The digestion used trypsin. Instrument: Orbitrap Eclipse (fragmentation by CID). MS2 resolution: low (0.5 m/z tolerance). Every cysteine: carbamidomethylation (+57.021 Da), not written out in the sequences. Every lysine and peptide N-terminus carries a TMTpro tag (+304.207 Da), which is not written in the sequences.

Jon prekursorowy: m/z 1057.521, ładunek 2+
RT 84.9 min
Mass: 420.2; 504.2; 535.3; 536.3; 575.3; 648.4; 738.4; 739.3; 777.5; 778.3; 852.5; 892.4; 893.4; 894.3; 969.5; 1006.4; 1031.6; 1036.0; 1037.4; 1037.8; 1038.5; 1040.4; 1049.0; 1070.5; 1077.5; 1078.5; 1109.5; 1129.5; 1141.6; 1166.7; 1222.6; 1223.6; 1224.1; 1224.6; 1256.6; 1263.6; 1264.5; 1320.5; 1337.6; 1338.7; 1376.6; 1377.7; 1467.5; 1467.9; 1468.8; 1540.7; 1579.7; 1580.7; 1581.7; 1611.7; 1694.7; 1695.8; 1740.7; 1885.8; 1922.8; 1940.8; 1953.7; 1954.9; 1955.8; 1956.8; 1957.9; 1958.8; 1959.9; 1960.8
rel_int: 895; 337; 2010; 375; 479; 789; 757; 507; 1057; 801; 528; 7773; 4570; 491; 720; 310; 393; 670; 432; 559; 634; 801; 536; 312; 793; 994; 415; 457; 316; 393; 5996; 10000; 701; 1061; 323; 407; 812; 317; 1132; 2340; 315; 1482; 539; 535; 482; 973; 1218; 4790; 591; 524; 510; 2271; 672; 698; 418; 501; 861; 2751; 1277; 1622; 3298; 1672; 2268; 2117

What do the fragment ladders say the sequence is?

For the precursor at m/z 1057.521 in charge state 2+, the neutral mass is 2113.027 Da.

y ions, from the C-terminus, starting at water plus a proton (19.018):
y(n) 504.2: +485.2 = an open gap
y(n) 575.3: +71.1 = A
y(n) 738.4: +163.1 = Y
y(n) 1037.4: +299.0 = a gap consistent with L/I + W
y(n) 1222.6: +185.2 = a gap consistent with A + N, or G + Q
y(n) 1337.6: +115.0 = D
y(n) 1579.7: +242.1 = a gap consistent with E + L/I, or N + Q
y(n) 1694.7: +115.0 = D
How far from the last y ion to MH+? 419.3 = D with the terminal +304.21

We read the b series from the N-terminus, starting from a proton (1.007):
b1 420.2: +419.2 = D with the terminal +304.21
b2 535.3: +115.1 = D
b3 648.4: +113.1 = L/I
b4 777.5: +129.1 = E
b5 892.4: +114.9 = D
b(n) 1006.4: +114.0 = a gap consistent with N, or G + G
b(n) 1077.5: +71.1 = A
b(n) 1263.6: +186.1 = W
b(n) 1376.6: +113.0 = L/I

Combined: DDLED<114.0>AWLYA<485.2>. These steps give only the mass of each gap. Any L could be I.

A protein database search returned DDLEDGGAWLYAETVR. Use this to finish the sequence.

GG weighs 114.043, for the gap of 114.0.
ETVR weighs 485.260, for the gap of 485.2.
Peptide mass: 2113.029 Da (calculated).

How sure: secure
Annotated peaks: b1 at 420.2, y4 at 504.2, b2 at 535.3, b2 13C at 536.3, y5 at 575.3, b3 at 648.4, y6 at 738.4, b4 at 777.5, b5 at 892.4, b5 13C at 893.4, b7 at 1006.4, y8 at 1037.4, b8 at 1077.5, y11 at 1222.6, b9 at 1263.6, y12-NH3 at 1320.5, y12 at 1337.6, b10 at 1376.6, y14 at 1579.7, y15 at 1694.7, b15-NH3 at 1922.8